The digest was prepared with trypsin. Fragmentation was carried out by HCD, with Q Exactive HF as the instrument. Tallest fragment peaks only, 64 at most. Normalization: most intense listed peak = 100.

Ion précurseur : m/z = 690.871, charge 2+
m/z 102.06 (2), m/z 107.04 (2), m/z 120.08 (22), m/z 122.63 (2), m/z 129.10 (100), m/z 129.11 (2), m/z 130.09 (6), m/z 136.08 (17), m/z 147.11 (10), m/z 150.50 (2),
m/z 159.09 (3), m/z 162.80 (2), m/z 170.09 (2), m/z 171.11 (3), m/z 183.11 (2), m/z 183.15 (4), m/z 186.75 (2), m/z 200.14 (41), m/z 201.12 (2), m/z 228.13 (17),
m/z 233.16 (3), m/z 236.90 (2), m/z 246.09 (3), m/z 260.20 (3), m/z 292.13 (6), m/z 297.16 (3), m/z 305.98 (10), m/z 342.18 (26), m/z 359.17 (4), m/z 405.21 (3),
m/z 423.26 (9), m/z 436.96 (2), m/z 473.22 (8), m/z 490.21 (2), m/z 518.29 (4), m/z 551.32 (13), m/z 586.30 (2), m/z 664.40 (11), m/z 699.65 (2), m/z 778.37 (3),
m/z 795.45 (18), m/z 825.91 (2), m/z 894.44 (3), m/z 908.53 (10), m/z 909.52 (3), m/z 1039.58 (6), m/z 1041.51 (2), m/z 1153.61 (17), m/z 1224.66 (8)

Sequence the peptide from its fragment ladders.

Precursor m/z 690.871, charge 2+, neutral mass 1379.727 Da.

Series: y; read from: C-terminus; start: water plus a proton (19.018):
y1 147.11: +128.09 = K
y2 260.20: +113.09 = L/I
y3 423.26: +163.06 = Y
y(n) 551.32: +128.06 = a gap that may be Q, or A + G (this step gives no order)
y(n) 664.40: +113.08 = L/I
y(n) 795.45: +131.05 = M
y(n) 908.53: +113.08 = L/I
y(n) 1039.58: +131.05 = M
y(n) 1153.61: +114.03 = N
y(n) 1224.66: +71.05 = A
Gap from the last y ion to MH+: 156.07 = V with the terminal +57.02

The b series is read from the N-terminus and starts from a proton (1.007):
b2 228.13: +227.12 = a gap that may be A + R, or L/I + N, or Q + V (this step gives no order)
b3 342.18: +114.05 = N
b4 473.22: +131.04 = M
b5 586.30: +113.08 = L/I

The steps fix [Carbamidomethyl]-VANMLML{128.06}YLK, where a mass stands for residues that they leave open. I and L are not distinguished.

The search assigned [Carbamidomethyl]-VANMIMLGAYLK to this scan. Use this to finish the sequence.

128.06 = GA (calculated 128.059)
The whole peptide comes to 1379.731 Da, against 1379.727 measured.

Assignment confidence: 85%
Assigned peaks: y(1) (147.11) | y(2) (260.20) | y(3) (423.26) | y(5) (551.32) | y(6) (664.40) | y(7) (795.45) | y(8) (908.53) | y(9) (1039.58) | y(10) (1153.61) | y(11) (1224.66) | b(2) (228.13) | b(3) (342.18) | b(4) (473.22) | b(5) (586.30) | y(1)-NH3 (130.09) | a(1) (129.10) | a(2) (200.14) | internal LG (171.11) | internal NM (246.09) | internal GAY (292.13) | internal NMI (359.17) | internal LGAY (405.21) | internal NMIM (490.21) | imm(Y) (136.08)